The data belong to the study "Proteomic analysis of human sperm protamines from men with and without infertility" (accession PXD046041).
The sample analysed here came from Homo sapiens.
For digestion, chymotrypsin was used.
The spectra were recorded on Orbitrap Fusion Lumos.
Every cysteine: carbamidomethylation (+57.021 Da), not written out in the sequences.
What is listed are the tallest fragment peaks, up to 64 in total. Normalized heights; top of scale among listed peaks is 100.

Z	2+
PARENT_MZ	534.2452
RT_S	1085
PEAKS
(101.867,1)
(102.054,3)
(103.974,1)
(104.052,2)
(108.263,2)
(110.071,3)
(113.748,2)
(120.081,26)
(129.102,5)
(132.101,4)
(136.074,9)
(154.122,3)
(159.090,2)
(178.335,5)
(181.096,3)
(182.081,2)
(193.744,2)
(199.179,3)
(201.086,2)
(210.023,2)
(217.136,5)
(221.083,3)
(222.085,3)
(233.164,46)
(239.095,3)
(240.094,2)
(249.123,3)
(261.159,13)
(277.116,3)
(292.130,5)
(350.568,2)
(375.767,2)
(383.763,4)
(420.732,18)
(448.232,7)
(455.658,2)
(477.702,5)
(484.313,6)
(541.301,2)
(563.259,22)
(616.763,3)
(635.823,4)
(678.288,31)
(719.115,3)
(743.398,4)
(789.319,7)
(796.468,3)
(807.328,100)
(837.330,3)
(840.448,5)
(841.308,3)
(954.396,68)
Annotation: 102.054: immonium E | 120.081: immonium F | 132.101: y1 | 233.164: a2 | 249.123: internal-FE-CO | 261.159: b2 | 277.116: internal-FE | 292.130: y2 | 448.232: y3 | 477.702: y7++ | 563.259: y4 | 678.288: y5 | 789.319: y6-H2O | 807.328: y6 | 954.396: y7
ID: IFEDDRCL, 0.99
Elemental formula: C45H70N12O16S
Calculated mass: 1066.4753 Da
Error: +0.5 ppm
Intensity explained: 73%
Bonds covered: 7 of 7
Protein match: Adenosine 5'-monophosphoramidase HINT1 (HINT1, P49773)
Species: Homo sapiens
Measured neutral mass: 1066.476 Da
Specificity: one end was not made by the enzyme
Order not shown by the fragments: none